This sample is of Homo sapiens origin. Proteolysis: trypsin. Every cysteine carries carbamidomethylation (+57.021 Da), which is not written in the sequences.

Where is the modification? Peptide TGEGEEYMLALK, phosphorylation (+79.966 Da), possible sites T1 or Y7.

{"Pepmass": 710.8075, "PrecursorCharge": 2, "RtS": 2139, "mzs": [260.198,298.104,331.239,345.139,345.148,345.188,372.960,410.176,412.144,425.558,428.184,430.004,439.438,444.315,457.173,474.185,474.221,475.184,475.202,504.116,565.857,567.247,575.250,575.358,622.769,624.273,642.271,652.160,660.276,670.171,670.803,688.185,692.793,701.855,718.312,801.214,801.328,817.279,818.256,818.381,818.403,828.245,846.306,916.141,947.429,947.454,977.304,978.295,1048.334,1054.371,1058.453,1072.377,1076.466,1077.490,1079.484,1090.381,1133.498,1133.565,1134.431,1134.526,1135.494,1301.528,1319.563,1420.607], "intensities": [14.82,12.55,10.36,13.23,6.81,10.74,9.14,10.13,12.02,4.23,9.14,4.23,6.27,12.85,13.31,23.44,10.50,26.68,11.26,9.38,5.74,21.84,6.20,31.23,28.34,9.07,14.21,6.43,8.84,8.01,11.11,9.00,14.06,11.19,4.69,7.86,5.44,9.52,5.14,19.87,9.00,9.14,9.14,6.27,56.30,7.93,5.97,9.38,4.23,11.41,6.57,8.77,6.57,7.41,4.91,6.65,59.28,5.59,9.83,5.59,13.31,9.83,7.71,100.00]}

The site turns out to be Y7: TGEGEEY[Phospho]MLALK. It is Y7, and not T1, that fits b5 at 474.185, y7 at 947.429 and y9 at 1133.498.

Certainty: almost certain
Peaks accounted for: 260.198 y2, 331.239 y3, 345.139 b4, 444.315 y4, 474.185 b5, 474.221 y7++, 504.116 int EY[Phospho]M, 567.247 y9++, 575.358 y5, 622.769 y10-H2O++, 660.276 y11++, 818.381 y6, 828.245 b7-H2O, 947.429 y7, 977.304 b8, 1058.453 y8-H2O, 1072.377 b9-H2O, 1076.466 y8, 1090.381 b9, 1133.498 y9, 1301.528 y11-H2O, 1319.563 y11, 1420.607 precursor